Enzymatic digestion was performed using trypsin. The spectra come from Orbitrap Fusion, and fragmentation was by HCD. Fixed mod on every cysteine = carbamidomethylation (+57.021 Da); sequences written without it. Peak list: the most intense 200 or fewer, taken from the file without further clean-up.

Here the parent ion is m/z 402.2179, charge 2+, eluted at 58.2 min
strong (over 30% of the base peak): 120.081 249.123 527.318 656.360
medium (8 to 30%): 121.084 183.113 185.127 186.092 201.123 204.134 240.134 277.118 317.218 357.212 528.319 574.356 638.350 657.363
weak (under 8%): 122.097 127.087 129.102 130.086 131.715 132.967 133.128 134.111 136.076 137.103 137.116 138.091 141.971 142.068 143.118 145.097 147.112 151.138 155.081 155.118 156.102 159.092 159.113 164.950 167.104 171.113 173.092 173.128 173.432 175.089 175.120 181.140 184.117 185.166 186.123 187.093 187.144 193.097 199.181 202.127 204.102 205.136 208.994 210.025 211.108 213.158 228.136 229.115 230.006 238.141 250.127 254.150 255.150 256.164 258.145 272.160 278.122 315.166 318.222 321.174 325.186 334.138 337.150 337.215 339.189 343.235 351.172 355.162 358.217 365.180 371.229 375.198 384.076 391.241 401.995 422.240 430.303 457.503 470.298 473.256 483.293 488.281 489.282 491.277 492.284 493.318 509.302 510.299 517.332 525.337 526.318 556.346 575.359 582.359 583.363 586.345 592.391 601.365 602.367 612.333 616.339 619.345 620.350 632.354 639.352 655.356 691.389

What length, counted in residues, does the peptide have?
It contains 7 residues.

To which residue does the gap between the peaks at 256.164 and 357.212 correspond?
Gap 101.048: threonine (T), residue mass 101.048.

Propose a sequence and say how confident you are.
FEGLTAR[+10.0083] (0.99)

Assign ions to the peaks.
imm F at 120.08, y5 at 527.32, y6 at 656.36, a2 at 249.12, y5 iso1 at 528.32, y1 at 185.13, y6 iso1 at 657.36, y3 at 357.21, y6-H2O at 638.35, imm F iso1 at 121.08, b2 at 277.12, a2 iso1 at 250.13, y5-H2O at 509.30, y4 at 470.30, y6-H2O iso1 at 639.35, internal-GL-CO at 143.12, internal-GLT at 272.16, y2 at 256.16, internal-GLT-H2O at 254.15, b3 at 334.14, internal-TA at 173.09, internal-GL at 171.11, internal-TA-H2O at 155.08, internal-TA-CO at 145.10, b2 iso1 at 278.12, y3 iso1 at 358.22

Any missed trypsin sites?
No site was missed.